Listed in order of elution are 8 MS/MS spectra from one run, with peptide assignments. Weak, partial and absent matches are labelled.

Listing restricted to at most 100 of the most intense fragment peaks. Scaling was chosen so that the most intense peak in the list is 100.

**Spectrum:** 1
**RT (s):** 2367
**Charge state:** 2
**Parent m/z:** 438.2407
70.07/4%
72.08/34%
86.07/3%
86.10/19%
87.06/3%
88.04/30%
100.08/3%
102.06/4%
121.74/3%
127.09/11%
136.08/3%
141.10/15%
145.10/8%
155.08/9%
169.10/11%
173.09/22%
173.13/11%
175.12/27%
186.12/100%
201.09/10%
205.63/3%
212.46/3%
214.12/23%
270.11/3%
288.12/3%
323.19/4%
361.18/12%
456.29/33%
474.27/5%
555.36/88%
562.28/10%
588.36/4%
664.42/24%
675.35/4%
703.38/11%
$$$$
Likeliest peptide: unassigned

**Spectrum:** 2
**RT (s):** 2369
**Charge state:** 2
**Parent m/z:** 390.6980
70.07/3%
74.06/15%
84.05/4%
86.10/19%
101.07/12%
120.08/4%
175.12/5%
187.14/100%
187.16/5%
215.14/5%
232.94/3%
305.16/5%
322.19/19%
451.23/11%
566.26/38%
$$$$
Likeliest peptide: none found

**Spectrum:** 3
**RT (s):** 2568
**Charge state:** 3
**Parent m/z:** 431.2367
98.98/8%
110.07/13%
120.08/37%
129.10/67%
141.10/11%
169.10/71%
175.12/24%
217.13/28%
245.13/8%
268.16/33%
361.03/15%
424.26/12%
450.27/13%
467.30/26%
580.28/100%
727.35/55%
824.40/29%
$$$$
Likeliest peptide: no confident match

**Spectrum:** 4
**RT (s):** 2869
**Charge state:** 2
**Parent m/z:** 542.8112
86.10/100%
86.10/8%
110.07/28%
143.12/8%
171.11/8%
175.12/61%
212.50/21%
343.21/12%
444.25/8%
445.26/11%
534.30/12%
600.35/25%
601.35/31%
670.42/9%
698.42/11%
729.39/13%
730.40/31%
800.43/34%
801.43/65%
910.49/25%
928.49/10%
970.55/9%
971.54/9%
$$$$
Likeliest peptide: unassigned

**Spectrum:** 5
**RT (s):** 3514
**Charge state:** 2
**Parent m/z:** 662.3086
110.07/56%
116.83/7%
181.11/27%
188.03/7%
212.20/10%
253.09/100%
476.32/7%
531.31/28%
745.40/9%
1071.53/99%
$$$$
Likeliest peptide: HDPNDVDWLGR
Match probability: 90%
Also possible: none
Formula: C57H82N18O19 | Precursor mass error: +1.7 ppm | Intensity explained: 83%
Peak identities: y4 (531.31), y6 +VD (745.40), y9 +PND (1071.53), b2 +HD (253.09), immonium H (110.07)

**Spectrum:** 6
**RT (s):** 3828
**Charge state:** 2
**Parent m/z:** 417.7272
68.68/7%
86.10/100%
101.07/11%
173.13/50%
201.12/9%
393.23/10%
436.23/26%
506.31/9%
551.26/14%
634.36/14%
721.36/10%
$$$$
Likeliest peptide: ISVSSWR
Match probability: 35%
Also possible: none
Peak identities: y6 (721.36), b2 +IS (201.12), a2 (173.13), immonium L/I (86.10)

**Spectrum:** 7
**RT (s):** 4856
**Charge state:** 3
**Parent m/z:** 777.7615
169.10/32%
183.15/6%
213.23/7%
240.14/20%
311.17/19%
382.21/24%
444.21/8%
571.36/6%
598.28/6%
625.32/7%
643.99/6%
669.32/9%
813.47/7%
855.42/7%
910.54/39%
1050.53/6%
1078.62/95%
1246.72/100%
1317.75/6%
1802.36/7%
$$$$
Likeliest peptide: unassigned

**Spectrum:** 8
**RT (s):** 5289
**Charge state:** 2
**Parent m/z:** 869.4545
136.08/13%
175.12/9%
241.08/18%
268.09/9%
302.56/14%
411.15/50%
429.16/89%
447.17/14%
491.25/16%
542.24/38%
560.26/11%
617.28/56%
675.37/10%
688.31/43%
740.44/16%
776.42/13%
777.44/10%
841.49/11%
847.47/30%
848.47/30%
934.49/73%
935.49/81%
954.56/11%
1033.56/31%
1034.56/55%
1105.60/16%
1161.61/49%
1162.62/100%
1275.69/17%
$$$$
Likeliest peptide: none found

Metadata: The sample is from Microbacterium sp. Recorded for this sample: strain: Viu2A. The protein sample was treated with trypsin for digestion. The instrument in this experiment was Q Exactive HF.